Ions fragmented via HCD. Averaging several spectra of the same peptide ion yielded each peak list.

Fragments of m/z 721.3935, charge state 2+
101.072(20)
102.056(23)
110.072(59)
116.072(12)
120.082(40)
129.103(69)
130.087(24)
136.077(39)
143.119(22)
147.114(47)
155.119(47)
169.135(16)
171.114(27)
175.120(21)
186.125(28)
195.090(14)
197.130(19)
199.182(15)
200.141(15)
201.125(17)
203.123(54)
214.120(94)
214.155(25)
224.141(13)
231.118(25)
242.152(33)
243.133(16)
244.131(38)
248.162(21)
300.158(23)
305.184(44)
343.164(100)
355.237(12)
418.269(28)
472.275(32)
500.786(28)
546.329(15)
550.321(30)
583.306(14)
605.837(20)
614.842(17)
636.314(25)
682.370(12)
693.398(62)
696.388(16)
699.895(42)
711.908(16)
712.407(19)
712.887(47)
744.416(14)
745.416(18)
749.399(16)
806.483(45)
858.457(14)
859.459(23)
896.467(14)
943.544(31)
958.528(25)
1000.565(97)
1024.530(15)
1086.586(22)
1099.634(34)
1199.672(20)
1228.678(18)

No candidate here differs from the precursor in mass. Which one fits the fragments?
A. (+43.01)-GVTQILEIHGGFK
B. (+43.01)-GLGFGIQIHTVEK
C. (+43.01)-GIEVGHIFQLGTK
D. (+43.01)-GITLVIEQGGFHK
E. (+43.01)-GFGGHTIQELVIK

Answer: C
b and y ions that find a matching peak: 1 for A, 4 for B, 21 for C, 4 for D and 1 for E.

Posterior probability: 99%
Fragment annotation: 101.072: imm. Q, 102.056: imm. E, 110.072: imm. H, 120.082: imm. F, 129.103: y1-H2O, 130.087: y1-NH3, 143.119: LG-CO internal, 147.114: y1, 171.114: LG internal, 186.125: a2, 195.090: GH internal, 214.120: b2, 214.155: QL-CO internal, 242.152: QL internal, 243.133: IE internal, 248.162: y2, 305.184: y3, 343.164: b3, 418.269: y4, 472.275: y8^2, 500.786: y9^2, 546.329: y5, 550.321: y10^2, 605.837: y11-H2O^2, 614.842: y11^2, 636.314: b6, 693.398: y6, 712.887: precursor-NH3^2, 749.399: b7, 806.483: y7, 896.467: b8, 943.544: y8, 1000.565: y9, 1024.530: b9, 1099.634: y10, 1228.678: y11